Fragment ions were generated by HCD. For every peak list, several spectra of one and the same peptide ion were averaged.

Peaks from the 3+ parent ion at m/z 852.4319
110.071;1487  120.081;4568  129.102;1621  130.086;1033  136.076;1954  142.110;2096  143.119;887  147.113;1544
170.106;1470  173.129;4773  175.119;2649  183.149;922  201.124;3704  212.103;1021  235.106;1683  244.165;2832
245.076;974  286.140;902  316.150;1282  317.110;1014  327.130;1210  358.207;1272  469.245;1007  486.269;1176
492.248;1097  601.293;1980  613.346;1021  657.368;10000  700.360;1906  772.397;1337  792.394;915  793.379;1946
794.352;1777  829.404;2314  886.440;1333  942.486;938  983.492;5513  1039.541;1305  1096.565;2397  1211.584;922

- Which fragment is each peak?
  F immonium (120.081); y1-H2O (129.102); y1-NH3 (130.086); y1 (147.113); y2 (244.165); y3 (358.207); y4-NH3 (469.245); y4 (486.269); y5 (601.293); y6 (700.360); y7 (829.404); y8 (942.486); y9 (1039.541); y10 (1096.565); y11 (1211.584)

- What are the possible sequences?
  M[Oxidation]TEPLKPRIDFDGPLEVDQNPK (prob. 95%)

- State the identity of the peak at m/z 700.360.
  Ion: y6. m/z: 700.360. Corresponds to the last 6 residues (VDQNPK), charge 1+.

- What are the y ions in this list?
  y1, y2, y3, y4, y5, y6, y7, y8, y9, y10 and y11.

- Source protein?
  UPF0283 membrane protein YcjF (ycjF, P0A8R7), residues 1 to 22.